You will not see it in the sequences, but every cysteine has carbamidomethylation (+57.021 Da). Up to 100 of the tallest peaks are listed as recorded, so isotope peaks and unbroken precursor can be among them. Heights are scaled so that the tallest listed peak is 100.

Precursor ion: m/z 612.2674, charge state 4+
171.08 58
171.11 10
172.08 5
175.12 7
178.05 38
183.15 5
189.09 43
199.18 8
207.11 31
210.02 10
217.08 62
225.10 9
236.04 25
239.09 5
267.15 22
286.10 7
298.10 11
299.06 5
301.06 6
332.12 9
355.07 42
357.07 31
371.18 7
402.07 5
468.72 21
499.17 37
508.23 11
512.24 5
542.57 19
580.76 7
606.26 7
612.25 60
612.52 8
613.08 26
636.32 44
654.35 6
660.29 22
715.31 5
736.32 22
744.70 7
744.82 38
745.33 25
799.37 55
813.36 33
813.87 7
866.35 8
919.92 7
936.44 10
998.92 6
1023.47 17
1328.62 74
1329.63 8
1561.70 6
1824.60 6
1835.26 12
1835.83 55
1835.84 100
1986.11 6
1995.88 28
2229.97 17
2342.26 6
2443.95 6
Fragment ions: 175.12 = y_1 | 636.32 = y_5 | 799.37 = y_6 | 936.44 = y_7 | 468.72 = y_7^2+ | 1023.47 = y_8 | 512.24 = y_8^2+ | 580.76 = y_9^2+ | 1328.62 = y_11 | 744.82 = y_12^2+ | 813.36 = y_13^2+ | 542.57 = y_13^3+ | 1835.84 = y_15 | 1995.88 = y_16 | 2229.97 = y_18 | 217.08 = b_2 | 736.32 = y_12-NH3^2+ | 286.10 = b_3-H2O | 189.09 = a_2 | 225.10 = internal HS | 298.10 = internal HC | 371.18 = internal CPL | 508.23 = internal CPLH | 813.87 = y_13^2+ M+1 | 1329.63 = y_11 M+1
Top candidate: TDSFCPLHCPAHSHYSICTR, 99%
Chemical formula: C103H152N32O32S3
Calculated monoisotopic mass: 2445.0413 Da
Precursor error: -0.3 ppm
From protein: IgGFc-binding protein (FCGBP, Q9Y6R7)
Organism: Homo sapiens
Measured neutral mass: 2445.040 Da

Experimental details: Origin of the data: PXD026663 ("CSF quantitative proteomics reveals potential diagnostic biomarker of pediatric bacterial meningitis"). Biological source: Homo sapiens. The sample was digested using trypsin. Instrument: Q Exactive. Fragments with a clear isotope pattern were recalculated as singly charged ions.